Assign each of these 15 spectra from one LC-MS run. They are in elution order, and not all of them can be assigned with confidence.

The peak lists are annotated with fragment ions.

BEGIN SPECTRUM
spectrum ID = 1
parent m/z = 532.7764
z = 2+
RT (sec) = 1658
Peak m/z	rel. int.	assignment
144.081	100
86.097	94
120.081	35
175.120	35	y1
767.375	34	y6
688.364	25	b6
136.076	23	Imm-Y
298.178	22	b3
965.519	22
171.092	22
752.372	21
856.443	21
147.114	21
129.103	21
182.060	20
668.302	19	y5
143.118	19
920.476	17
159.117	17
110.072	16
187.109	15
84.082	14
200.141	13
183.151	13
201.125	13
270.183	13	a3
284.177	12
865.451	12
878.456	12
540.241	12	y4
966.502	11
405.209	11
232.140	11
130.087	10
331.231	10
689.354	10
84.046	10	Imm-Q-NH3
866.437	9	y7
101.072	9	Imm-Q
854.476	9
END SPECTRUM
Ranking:
  (fo)-VAVVQYSDR, probability 0.85
Molecular formula: C46H73N13O16
Calculated monoisotopic mass: 1063.5298 Da
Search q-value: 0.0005

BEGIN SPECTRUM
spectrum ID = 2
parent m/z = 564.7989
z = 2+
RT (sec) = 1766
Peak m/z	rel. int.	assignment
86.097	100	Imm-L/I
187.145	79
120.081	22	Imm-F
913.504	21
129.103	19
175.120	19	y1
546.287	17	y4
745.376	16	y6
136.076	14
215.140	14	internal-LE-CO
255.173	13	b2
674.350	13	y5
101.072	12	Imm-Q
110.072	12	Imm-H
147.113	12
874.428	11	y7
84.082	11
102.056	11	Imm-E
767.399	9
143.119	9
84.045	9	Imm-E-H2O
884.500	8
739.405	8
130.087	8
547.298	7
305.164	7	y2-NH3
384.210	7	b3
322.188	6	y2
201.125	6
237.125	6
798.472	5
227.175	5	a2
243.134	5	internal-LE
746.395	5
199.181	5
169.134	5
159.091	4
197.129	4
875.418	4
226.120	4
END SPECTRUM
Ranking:
  (fo)-LLEAQSHFR, probability 0.85
Molecular formula: C50H77N15O15
Calculated monoisotopic mass: 1127.5724 Da
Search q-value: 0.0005

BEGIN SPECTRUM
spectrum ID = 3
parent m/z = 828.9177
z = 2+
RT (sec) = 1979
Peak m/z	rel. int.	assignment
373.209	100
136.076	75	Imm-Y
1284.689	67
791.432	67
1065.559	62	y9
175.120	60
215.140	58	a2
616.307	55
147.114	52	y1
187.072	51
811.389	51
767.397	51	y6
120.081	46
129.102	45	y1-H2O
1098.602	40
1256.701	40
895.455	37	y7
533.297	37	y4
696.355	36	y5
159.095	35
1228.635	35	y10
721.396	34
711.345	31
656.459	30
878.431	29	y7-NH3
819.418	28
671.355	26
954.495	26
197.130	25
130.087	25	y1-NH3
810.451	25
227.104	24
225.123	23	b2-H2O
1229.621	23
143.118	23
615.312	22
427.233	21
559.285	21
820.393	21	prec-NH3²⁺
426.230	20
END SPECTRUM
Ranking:
  ELGEYGLQAYTE(cam)VK, probability 0.70

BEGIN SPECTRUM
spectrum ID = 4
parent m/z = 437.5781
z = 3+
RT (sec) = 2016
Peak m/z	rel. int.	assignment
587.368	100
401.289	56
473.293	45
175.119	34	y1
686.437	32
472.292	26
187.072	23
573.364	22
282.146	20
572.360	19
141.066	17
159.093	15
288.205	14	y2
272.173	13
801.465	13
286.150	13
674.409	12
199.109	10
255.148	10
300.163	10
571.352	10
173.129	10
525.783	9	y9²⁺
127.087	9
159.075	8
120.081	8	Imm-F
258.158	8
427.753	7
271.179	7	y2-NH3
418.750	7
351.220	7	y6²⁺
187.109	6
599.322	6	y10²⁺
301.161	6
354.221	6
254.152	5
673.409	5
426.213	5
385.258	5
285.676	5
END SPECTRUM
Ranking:
  IFSFDGK(me)DVLR, probability 0.20
  IFSFDGKD(me)VLR, probability 0.05
The fragments leave the site open.

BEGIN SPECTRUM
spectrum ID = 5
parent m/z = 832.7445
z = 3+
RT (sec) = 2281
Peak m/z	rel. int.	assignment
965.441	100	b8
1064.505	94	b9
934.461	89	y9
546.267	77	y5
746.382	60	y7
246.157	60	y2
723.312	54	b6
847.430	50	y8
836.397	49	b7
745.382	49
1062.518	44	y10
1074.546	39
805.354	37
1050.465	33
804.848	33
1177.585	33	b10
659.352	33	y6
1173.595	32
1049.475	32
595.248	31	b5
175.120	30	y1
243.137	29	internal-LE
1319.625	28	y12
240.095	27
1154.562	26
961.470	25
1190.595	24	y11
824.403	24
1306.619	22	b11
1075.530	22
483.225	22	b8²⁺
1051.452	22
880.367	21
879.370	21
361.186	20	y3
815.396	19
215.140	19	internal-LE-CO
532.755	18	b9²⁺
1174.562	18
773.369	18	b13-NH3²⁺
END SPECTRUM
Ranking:
  (fo)-HETAQQLEVLEQQSTSLGQDAR, probability 0.40
  HET(fo)AQQLEVLEQQSTSLGQDAR, probability 0.10
The fragments leave the site open.

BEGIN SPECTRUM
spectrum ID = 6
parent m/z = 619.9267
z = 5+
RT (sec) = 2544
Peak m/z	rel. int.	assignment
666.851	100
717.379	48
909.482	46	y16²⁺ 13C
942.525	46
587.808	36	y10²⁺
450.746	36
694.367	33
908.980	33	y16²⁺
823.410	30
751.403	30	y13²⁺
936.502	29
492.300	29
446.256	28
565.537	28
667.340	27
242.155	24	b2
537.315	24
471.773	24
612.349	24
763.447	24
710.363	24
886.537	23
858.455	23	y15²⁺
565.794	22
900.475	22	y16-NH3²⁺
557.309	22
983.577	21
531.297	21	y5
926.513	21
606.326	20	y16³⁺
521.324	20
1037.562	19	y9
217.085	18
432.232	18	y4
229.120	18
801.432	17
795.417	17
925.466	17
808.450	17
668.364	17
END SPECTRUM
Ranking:
  LQVEHTVTEEITDVDLVHAQIH(cam)VAEGR, probability 0.20
  LQVEHTVTEEITDVDLVH(cam)AQIHVAEGR, probability 0.10
The fragments leave the site open.

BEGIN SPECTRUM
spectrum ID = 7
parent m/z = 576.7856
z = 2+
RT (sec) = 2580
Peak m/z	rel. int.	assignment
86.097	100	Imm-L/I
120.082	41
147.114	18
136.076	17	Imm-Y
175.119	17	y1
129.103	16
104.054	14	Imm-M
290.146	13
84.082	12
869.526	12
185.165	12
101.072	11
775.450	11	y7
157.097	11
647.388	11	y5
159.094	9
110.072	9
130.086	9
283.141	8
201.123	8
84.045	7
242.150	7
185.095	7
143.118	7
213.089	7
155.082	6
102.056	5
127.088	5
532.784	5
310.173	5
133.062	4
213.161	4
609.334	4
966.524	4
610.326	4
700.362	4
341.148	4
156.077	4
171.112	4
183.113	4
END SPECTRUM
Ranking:
  (fo)-SMMGAPIVYR, probability 0.35

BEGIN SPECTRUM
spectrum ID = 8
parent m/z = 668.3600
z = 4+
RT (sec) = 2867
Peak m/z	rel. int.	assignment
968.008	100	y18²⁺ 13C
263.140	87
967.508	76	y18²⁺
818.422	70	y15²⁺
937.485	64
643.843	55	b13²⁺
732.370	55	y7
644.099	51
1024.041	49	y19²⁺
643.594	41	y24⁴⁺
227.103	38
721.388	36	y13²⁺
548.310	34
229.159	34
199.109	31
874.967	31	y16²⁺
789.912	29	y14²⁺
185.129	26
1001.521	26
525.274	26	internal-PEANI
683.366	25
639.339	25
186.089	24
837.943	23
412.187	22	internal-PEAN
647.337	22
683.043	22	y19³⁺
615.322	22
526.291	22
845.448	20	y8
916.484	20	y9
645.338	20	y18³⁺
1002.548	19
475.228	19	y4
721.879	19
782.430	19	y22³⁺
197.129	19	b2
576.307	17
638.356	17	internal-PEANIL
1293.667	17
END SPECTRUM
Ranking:
  VPEANILGQIGHGYK(me)YAIGSLNEGR, probability 0.85
Molecular formula: C119H188N34O36
Calculated monoisotopic mass: 2669.3925 Da
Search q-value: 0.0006

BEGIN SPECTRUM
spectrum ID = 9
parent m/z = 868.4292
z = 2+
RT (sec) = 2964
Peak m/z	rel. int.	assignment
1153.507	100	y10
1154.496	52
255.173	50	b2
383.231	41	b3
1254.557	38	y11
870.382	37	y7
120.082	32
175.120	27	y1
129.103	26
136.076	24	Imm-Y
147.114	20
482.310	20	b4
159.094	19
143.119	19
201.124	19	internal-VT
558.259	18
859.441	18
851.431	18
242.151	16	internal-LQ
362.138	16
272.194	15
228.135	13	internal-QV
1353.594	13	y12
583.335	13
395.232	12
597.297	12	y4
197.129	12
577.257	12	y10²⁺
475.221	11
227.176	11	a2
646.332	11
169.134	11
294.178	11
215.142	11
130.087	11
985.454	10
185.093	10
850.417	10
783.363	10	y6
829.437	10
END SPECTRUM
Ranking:
  (fo)-LLQVTPADSGEYVC(cam)R, probability 0.35

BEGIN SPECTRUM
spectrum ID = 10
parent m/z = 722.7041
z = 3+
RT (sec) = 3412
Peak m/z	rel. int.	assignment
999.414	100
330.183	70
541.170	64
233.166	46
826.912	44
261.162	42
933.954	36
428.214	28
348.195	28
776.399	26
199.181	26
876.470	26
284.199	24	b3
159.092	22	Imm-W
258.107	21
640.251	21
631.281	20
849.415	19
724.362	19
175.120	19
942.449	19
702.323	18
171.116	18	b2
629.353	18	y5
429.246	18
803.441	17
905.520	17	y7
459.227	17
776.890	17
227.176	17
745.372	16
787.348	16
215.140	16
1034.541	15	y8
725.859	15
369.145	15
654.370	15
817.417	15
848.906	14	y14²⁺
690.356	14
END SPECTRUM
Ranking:
  GIIWGEDTLM(ox)EYLENPK(me)K, probability 0.25
  GIIWGEDTLM(ox)EYLE(me)NPKK, probability 0.10
The fragments leave the site open.

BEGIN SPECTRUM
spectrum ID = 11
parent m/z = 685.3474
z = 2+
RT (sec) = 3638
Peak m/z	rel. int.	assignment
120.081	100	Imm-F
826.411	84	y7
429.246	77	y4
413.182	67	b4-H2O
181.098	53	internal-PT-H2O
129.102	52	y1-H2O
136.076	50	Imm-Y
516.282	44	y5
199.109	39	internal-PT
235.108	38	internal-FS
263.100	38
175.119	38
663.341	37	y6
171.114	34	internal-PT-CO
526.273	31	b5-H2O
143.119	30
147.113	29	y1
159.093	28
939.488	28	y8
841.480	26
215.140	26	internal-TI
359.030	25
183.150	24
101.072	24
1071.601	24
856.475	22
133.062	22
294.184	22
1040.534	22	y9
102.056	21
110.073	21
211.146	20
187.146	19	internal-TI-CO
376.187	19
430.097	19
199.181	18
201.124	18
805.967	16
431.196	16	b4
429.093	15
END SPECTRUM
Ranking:
  (fo)-GFPTIYFSPANK, probability 0.85
Molecular formula: C66H92N14O18
Calculated monoisotopic mass: 1368.6714 Da
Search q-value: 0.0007

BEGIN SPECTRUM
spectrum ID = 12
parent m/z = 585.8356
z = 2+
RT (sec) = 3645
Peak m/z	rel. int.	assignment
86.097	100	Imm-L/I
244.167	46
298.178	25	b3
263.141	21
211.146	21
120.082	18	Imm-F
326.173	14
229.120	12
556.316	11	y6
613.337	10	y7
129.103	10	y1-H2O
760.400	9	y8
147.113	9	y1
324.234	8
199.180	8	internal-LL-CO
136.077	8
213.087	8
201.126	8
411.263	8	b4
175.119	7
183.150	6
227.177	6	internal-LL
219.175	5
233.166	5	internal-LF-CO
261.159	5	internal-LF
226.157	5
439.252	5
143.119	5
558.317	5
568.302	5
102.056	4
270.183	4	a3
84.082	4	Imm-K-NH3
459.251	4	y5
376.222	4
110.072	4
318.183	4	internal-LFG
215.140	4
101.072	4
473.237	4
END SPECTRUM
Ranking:
  (fo)-GVLLFGPPGTGK, probability 0.85
Molecular formula: C55H87N13O15
Calculated monoisotopic mass: 1169.6445 Da
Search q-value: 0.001

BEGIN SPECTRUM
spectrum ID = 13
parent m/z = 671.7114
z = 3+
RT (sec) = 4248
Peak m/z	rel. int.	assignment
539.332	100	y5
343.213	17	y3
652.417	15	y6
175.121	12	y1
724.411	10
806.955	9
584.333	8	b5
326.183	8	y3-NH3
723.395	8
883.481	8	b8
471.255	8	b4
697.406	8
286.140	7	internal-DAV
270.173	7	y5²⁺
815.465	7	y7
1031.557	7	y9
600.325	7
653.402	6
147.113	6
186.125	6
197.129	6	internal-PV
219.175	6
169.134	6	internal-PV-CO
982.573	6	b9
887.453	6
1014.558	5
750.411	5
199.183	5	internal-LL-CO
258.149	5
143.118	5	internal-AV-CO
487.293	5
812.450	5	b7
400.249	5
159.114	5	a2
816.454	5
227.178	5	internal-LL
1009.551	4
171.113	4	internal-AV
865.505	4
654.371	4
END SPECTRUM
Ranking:
  SVQK(fo)LLDAVDTYIPVPAR, probability 0.50
  (fo)-SVQKLLDAVDTYIPVPAR, probability 0.35
The fragments leave the site open.

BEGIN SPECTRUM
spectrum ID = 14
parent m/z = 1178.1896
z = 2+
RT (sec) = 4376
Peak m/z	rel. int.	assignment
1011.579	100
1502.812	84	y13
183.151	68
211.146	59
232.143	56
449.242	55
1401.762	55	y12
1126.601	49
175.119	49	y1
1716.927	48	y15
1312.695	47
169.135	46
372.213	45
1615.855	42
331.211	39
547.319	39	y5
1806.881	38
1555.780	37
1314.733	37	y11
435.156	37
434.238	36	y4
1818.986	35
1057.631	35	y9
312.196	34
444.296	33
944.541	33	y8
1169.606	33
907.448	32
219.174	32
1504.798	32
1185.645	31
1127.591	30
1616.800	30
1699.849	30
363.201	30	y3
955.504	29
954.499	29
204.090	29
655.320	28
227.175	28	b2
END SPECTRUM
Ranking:
  LLTPITTLTSEQIQK(fo)LLASTR, probability 0.85
Molecular formula: C104H183N27O34
Calculated monoisotopic mass: 2354.3421 Da
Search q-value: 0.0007

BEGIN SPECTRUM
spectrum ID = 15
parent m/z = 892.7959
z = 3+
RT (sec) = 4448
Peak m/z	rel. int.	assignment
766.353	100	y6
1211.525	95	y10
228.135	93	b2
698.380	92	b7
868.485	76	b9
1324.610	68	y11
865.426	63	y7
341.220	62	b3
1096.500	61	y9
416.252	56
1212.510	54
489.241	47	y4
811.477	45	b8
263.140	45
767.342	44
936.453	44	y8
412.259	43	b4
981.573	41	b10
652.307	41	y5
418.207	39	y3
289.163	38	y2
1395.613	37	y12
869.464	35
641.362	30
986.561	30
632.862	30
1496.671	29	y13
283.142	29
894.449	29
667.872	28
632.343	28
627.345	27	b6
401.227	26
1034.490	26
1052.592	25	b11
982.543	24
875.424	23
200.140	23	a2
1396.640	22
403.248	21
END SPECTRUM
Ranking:
  (cam)-IGIASQALGIAQTALDC(cam)AVNYAENR, probability 0.75

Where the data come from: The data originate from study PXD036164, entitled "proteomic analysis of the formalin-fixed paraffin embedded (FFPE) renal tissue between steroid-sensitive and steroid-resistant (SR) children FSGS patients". Sample source (organism): Homo sapiens. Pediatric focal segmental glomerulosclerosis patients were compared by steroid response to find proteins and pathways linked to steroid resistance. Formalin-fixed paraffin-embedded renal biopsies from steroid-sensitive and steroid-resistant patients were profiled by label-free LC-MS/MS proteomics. The sample: material: kidney biopsy, formalin-fixed paraffin-embedded; clinical group: focal segmental glomerulosclerosis (children). For digestion, trypsin was used. How were the spectra acquired? On Q Exactive HF, using HCD.